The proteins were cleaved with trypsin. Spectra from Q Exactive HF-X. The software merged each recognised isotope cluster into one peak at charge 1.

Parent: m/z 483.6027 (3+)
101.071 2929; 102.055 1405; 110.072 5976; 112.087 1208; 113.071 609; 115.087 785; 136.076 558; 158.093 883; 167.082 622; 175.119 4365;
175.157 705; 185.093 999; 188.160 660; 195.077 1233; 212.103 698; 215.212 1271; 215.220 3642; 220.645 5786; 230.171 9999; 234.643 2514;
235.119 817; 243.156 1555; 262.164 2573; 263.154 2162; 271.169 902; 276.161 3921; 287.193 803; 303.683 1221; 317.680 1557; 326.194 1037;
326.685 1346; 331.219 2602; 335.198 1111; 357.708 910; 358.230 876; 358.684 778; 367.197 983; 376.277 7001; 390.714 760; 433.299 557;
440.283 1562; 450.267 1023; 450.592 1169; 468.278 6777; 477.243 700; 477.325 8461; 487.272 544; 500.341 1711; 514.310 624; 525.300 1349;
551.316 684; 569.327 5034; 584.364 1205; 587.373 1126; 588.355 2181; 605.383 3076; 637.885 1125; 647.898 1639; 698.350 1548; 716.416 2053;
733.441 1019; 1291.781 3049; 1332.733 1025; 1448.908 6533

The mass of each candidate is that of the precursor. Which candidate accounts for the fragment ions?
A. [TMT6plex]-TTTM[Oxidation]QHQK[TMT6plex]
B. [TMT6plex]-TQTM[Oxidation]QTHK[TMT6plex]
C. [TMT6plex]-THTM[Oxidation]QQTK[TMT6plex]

Choice C ([TMT6plex]-THTM[Oxidation]QQTK[TMT6plex]).

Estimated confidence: confident, 99%
Marked peaks: 101.071 immonium Q | 110.072 immonium H | 230.171 intact tag | 234.643 b2++ | 276.161 b3-H2O++ | 331.219 b1 | 358.684 b4++ | 376.277 y1 | 440.283 a2 | 450.267 b2-H2O | 468.278 b2 | 477.325 y2 | 551.316 b3-H2O | 569.327 b3 | 587.373 y3-H2O | 588.355 y3-NH3 | 605.383 y3 | 698.350 b4-H2O | 716.416 y4-NH3 | 733.441 y4